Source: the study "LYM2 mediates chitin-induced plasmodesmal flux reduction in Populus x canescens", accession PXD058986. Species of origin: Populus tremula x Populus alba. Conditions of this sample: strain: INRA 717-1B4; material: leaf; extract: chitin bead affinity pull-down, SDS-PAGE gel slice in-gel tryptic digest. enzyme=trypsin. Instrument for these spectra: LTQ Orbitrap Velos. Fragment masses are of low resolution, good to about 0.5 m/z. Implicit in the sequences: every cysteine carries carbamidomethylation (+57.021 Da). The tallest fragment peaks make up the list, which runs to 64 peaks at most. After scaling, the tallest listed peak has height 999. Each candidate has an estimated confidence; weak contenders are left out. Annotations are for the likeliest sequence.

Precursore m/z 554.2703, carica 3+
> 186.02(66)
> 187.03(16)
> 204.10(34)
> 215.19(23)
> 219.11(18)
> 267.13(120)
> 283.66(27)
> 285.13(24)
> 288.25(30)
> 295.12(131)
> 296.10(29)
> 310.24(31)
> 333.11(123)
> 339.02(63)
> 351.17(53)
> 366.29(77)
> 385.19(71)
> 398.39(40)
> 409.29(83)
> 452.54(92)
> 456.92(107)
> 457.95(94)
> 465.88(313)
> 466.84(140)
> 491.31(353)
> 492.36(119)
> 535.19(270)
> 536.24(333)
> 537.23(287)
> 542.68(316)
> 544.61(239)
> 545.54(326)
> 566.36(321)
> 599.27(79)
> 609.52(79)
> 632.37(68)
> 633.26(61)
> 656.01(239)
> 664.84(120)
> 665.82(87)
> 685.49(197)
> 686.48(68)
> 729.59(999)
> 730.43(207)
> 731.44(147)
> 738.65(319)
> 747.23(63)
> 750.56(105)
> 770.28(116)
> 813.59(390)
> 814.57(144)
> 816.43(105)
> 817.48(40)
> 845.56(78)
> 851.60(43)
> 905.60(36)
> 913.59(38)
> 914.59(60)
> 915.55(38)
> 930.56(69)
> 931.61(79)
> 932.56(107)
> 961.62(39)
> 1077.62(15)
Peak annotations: 204.10: y2, 351.17: y3, 566.36: y5, 283.66: y5 2+, 816.43: y7, 930.56: y8, 465.88: y8 2+, 664.84: y12 2+, 738.65: y13 2+, 186.02: b2, 333.11: b3, 632.37: b6, 366.29: b7 2+, 845.56: b8, 932.56: b9, 456.92: y8-H2O 2+, 914.59: b9-H2O, 1077.62: b10-H2O, 656.01: b12 2+ or y12-H2O 2+, 729.59: b13 2+ or y6, 817.48: y7 iso1, 915.55: b9-H2O iso1
Putative IDs: {"NAFLS[Formyl]AVNSYSQFGK": "80%"}
Neutral mass: 1659.789 Da